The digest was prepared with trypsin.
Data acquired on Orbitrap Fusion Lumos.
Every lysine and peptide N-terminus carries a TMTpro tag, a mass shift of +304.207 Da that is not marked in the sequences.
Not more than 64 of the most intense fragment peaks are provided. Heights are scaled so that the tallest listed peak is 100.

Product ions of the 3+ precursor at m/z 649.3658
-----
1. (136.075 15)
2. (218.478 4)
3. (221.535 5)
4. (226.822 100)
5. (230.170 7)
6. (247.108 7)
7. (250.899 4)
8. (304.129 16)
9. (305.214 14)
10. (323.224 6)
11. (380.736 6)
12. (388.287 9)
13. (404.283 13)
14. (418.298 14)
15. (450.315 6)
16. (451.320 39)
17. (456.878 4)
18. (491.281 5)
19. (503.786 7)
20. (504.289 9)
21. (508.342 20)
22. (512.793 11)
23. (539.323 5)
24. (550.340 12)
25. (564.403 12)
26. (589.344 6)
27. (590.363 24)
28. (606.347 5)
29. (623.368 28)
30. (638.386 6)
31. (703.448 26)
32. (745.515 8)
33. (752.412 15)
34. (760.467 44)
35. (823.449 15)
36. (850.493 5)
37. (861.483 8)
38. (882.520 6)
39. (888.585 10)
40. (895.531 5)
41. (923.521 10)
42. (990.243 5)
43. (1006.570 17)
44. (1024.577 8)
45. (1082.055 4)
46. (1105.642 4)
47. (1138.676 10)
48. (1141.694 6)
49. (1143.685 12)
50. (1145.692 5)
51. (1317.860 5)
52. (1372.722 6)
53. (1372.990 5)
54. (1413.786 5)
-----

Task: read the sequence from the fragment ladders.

The 3+ precursor at m/z 649.3658 corresponds to a neutral mass of 1945.076 Da.

We read the y series from the C-terminus, starting from water plus a proton (19.018):
y1 451.320: +432.302 = K(+304.21)
y2 508.342: +57.022 = G
y3 623.368: +115.026 = a gap consistent with D
y4 752.412: +129.044 = E
y5 823.449: +71.037 = A
Spacing between the final y ion and MH+: 1122.63 = a gap, left open

Starting from a proton (1.007), the b series reads from the N-terminus:
b1 404.283: +403.276 = V with the terminal +304.21
b2 590.363: +186.080 = W
b3 703.448: +113.085 = L/I
b4 760.467: +57.019 = G
b6 1024.577: +264.110 = maybe T + Y; order not shown

The complement of y 823.449 lies 99.06 from b 1024.577: V

The steps fix VWLG(264.110 Da)VAE(115.026 Da)GK, where a mass stands for residues that they leave open. Leu and Ile weigh the same, so both are written L.

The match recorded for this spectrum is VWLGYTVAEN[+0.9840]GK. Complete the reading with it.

264.110 Da is YT, whose residues add up to 264.111.
115.026 Da is N[+0.9840], whose residues add up to 115.027.
Total: 1945.081 Da calculated, 1945.076 Da from the precursor.

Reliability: almost certain, 99%
Fragment ions: 760.467 b4, 451.320 y1, 623.368 y3, 703.448 b3, 590.363 b2, 508.342 y2, 1006.570 b6-H2O, 752.412 y4, 136.075 imm(Y), 823.449 y5, 305.214 whole tag, 404.283 b1, 1024.577 b6, 606.347 y3-NH3, 1105.642 b7-H2O